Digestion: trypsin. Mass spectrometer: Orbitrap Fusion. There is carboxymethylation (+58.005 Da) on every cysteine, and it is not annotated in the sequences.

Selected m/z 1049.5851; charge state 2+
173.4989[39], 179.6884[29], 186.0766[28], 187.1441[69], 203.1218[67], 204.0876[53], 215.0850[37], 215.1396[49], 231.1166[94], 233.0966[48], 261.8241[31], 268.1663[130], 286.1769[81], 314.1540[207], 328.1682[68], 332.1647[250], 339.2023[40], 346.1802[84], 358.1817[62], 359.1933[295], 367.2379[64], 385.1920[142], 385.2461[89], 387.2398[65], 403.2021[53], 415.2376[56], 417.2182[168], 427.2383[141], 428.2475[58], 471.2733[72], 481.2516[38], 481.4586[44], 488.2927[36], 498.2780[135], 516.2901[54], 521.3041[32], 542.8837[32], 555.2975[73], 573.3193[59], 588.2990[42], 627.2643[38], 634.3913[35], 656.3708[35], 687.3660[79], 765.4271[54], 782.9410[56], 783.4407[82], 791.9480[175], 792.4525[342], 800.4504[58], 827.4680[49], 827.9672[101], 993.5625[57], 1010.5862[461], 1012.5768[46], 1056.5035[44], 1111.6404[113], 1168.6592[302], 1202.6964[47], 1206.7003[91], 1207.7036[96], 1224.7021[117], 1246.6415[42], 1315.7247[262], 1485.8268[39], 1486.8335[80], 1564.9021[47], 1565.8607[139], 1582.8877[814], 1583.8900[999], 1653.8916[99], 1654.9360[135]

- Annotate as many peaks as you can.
  int(TI-CO) (187.1441); a2 (203.1218); int(MT-H2O) (215.0850); int(TI) (215.1396); b2 (231.1166); int(MT) (233.0966); int(PGL) (268.1663); int(TIA) (286.1769); b3-H2O (314.1540); int(MTI-H2O) (328.1682); b3 (332.1647); int(IAPG) (339.2023); int(MTI) (346.1802); y3 (359.1933); int(PGLF) (415.2376); int(MTIA) (417.2182); b4-H2O (427.2383); a5 (488.2927); b5-H2O (498.2780); b5 (516.2901); y5 (573.3193); y6 (687.3660); b8-H2O (765.4271); y15-H2O 2+ (782.9410); b8 (783.4407); y15 2+ (791.9480); y7 (800.4504); y16 2+ (827.4680); y9-NH3 (993.5625); y9 (1010.5862); y10 (1111.6404); y11 (1168.6592); y12 (1315.7247); y14 (1485.8268); y15-H2O (1564.9021); y15-NH3 (1565.8607); y15 (1582.8877); y15 iso1 (1583.8900)

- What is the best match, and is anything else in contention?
  VMTIAPGLFGTPLLNTLPDK
ID confidence: confident

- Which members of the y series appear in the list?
  y3, y5, y6, y7, y9, y10, y11, y12, y14, y15 and y16.